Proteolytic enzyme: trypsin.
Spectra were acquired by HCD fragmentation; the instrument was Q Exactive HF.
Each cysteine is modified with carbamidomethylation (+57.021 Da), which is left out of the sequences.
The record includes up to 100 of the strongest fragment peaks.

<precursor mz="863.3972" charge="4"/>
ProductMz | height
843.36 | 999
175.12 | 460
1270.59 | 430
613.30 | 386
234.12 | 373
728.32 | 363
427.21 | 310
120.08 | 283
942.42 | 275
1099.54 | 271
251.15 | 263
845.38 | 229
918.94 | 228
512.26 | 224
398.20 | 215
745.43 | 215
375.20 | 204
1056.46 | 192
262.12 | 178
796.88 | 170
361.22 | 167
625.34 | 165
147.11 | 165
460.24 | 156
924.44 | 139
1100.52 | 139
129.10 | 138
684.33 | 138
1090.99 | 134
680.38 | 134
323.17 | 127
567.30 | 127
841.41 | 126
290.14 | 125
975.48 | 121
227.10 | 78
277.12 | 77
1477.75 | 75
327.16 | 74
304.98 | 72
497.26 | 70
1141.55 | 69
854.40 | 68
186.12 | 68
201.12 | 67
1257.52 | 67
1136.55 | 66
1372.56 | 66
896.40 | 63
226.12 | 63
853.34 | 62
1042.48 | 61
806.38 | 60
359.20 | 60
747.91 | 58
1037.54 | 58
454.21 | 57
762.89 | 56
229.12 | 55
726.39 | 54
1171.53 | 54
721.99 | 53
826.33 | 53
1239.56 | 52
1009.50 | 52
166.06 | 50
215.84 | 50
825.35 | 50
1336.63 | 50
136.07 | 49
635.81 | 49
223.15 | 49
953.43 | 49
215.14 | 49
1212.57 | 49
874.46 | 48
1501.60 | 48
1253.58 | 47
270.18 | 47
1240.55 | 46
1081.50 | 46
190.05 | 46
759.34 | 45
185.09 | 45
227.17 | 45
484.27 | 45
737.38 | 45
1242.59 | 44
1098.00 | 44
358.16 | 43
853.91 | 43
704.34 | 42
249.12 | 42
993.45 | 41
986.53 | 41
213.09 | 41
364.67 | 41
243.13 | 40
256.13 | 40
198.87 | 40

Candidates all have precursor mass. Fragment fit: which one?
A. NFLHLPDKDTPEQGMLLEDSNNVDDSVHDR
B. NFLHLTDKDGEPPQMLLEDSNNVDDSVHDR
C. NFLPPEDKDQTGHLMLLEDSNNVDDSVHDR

NFLHLTDKDGEPPQMLLEDSNNVDDSVHDR, labeled B. Totals of matched b and y ions: 20 for A, 27 for B and 17 for C.

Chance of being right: 99%
Peak labels:
175.12 y(1)
290.14 y(2)
427.21 y(3)
613.30 y(5)
728.32 y(6)
364.67 y(6)++
843.36 y(7)
942.42 y(8)
1056.46 y(9)
1257.52 y(11)
1372.56 y(12)
1501.60 y(13)
1042.48 y(18)++
1090.99 y(19)++
262.12 b(2)
375.20 b(3)
512.26 b(4)
625.34 b(5)
726.39 b(6)
841.41 b(7)
1141.55 b(10)
1270.59 b(11)
635.81 b(11)++
684.33 b(12)++
796.88 b(14)++
918.94 b(16)++
975.48 b(17)++
825.35 y(7)-H2O
826.33 y(7)-NH3
1253.58 b(11)-NH3
853.91 b(15)-NH3++
234.12 a(2)
215.14 internal LT
223.15 internal LH-CO
226.12 internal PQ
227.10 internal EP
227.17 internal LL
243.13 internal LE
251.15 internal LH
323.17 internal PPQ
358.16 internal LED
454.21 internal PPQM
120.08 imm F
854.40 b(15)-NH3++ isotope